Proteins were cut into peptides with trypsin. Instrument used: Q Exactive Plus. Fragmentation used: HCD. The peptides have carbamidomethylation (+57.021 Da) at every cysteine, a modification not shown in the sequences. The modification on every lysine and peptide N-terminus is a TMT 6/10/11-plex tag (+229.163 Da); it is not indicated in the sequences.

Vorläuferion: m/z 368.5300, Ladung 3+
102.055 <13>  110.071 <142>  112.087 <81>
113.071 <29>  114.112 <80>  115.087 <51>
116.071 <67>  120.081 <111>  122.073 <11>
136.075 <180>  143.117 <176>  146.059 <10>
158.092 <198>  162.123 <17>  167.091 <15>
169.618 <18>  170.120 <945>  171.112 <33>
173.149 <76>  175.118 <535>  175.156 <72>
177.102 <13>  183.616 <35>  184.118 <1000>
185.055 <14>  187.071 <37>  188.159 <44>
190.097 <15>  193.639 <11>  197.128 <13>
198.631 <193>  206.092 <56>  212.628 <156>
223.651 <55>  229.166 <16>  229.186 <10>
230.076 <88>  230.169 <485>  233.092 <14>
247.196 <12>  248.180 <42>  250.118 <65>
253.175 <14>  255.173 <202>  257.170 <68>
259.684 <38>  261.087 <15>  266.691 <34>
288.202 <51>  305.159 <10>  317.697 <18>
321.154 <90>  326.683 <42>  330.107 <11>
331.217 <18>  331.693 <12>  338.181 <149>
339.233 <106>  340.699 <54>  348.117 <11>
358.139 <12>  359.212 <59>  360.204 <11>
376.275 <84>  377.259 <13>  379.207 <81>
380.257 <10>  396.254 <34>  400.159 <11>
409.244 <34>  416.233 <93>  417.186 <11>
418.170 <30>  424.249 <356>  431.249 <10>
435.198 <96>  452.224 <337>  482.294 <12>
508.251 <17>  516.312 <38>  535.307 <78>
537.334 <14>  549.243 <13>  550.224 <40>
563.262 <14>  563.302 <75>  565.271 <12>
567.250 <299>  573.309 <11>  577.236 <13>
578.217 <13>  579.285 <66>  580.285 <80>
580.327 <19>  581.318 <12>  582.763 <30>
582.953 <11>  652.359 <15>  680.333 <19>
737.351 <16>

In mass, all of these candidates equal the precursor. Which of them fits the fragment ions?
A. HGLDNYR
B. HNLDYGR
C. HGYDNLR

A, HGLDNYR. Counting the matched b and y ions gives 12 for A, 3 for B and 7 for C.

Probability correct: 0.99
Annotation: {"175.118": "y1 +R", "338.181": "y2 +Y", "452.224": "y3 +N", "567.250": "y4 +D", "680.333": "y5 +L", "737.351": "y6 +G", "184.118": "b1^2+ +H", "424.249": "b2 +G", "212.628": "b2^2+", "537.334": "b3 +L", "652.359": "b4 +D", "326.683": "b4^2+", "158.092": "y1-NH3", "321.154": "y2-NH3", "435.198": "y3-NH3", "549.243": "y4-H2O", "550.224": "y4-NH3", "339.233": "a1", "396.254": "a2", "143.117": "internal GL-CO", "171.112": "internal GL", "230.076": "internal DN", "110.071": "immonium H", "112.087": "immonium R-NH3", "136.075": "immonium Y", "230.169": "whole tag"}